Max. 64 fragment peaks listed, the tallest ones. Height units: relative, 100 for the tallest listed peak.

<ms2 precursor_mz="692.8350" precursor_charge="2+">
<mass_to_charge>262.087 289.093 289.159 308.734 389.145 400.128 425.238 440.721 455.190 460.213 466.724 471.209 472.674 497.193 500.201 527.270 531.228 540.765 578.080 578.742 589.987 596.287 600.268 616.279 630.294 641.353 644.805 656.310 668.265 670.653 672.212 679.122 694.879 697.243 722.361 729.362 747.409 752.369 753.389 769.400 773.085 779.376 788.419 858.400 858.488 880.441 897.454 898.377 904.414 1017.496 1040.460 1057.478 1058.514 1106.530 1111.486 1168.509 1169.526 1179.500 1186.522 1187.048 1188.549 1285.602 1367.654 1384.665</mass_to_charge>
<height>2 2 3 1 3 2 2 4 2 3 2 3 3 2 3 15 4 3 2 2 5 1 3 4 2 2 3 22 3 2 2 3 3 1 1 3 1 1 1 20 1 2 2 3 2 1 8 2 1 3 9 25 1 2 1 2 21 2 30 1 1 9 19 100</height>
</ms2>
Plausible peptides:
1) VVEC(cam)QLETHNR - near certain
Elemental formula: C56H93N19O20S
Precursor mass error: -0.8 ppm
Explained intensity: 66%
Observed mass: 1383.655 Da
Residues the ladder does not order: T8-H9, N10-R11
Annotation: y2 289.159, y4 527.270, y5 656.310, y6 769.400, y7 897.454, y8 1057.478, y9 1186.522, y10 1285.602, b5 616.279, b6 729.362, b7 858.400, y6-NH3 752.369, y7-NH3 880.441, y7-NH3 2+ 440.721, y8-NH3 1040.460, y9-H2O 1168.509, prec 1384.665, int EC(cam)QL 531.228

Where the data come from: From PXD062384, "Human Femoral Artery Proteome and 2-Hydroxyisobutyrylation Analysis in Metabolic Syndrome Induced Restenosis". The biological source of the sample is Homo sapiens. Proteolytic enzyme: trypsin. Instrument of acquisition: timsTOF Pro. Processing: isotope clusters collapsed and converted to charge 1; other peaks left as measured.